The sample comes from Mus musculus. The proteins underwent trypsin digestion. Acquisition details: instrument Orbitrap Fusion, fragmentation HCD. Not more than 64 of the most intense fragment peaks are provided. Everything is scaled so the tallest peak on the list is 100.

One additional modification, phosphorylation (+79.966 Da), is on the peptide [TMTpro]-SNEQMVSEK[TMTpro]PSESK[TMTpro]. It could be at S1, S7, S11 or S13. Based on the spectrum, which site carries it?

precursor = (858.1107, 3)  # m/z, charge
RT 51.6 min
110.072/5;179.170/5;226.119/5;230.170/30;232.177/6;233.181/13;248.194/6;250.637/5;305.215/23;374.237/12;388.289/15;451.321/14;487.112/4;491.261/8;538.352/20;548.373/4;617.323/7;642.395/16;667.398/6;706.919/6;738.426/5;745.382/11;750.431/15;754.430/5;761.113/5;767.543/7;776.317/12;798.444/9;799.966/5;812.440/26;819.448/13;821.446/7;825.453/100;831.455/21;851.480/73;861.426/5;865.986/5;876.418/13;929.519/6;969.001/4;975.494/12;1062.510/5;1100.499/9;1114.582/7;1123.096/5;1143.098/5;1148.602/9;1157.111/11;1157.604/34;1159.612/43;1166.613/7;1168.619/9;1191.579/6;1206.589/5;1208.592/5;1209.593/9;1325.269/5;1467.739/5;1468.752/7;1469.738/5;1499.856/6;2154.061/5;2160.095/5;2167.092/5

With the modification at S1, the peptide reads [TMTpro]-S[Phospho]NEQMVSEK[TMTpro]PSESK[TMTpro]. The evidence from y8(2+) at 750.431, y11(2+) at 929.519 and y8 at 1499.856 fits S1 and not S7. y6(2+) at 642.395, y8(2+) at 750.431 and y5 at 851.480 can be matched with the modification on S1, but not with it on S11. When tested against y2 at 538.352, y6(2+) at 642.395 and y5 at 851.480, the placement at S1 holds and the placement at S13 does not.

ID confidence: very high
Annotation: 451.321 y1, 538.352 y2, 667.398 y3, 754.430 y4, 851.480 y5, 642.395 y6(2+), 706.919 y7(2+), 1499.856 y8, 750.431 y8(2+), 799.966 y9(2+), 929.519 y11(2+), 861.426 b9(2+), 617.323 b3-98, 745.382 b4-98, 876.418 b5-98, 975.494 b6-98, 812.440 b9-98(2+), 969.001 b12-98(2+), 825.453 prec-98(3+), 305.215 cleaved tag